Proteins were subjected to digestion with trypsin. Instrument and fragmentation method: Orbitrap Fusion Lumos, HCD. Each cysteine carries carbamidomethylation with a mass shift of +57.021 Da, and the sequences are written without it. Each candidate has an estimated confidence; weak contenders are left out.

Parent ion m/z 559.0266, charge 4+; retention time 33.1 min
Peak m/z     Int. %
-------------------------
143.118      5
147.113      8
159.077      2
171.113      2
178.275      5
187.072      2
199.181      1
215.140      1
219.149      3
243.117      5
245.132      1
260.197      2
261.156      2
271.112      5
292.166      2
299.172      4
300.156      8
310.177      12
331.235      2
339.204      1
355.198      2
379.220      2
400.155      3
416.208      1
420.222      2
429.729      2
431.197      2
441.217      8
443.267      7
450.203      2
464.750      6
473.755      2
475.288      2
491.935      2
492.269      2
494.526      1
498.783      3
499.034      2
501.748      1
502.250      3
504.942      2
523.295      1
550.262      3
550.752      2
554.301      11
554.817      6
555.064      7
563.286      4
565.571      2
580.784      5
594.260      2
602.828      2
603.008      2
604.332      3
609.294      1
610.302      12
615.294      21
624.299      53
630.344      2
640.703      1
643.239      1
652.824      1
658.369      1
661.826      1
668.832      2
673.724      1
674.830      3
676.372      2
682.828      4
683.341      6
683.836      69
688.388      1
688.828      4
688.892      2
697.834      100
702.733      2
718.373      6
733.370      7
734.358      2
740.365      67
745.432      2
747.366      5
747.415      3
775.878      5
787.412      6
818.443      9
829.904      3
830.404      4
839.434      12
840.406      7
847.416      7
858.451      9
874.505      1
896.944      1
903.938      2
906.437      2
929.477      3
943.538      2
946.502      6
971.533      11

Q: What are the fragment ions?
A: y1 at 147.113, y2 at 310.177, y3 at 441.217, y4 at 554.301, y5 at 683.341, y6 at 740.365, y7 at 839.434, y7^2+ at 420.222, b8^2+ at 501.748, b10^2+ at 580.784, b11^2+ at 624.299, b12^2+ at 697.834, b13^2+ at 747.366, b14^2+ at 775.878, b15^2+ at 840.406, b16^2+ at 896.944, y2-18 at 292.166, b11-18^2+ at 615.294, b12-18^2+ at 688.828, internal TG at 159.077, internal GE at 187.072, internal LM at 245.132, internal GEL at 300.156, internal RMQ at 416.208, internal GELM at 431.197

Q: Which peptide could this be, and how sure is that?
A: TRMQNQRSTGSFVGELMYK
Match probability: 0.99
Other candidates: none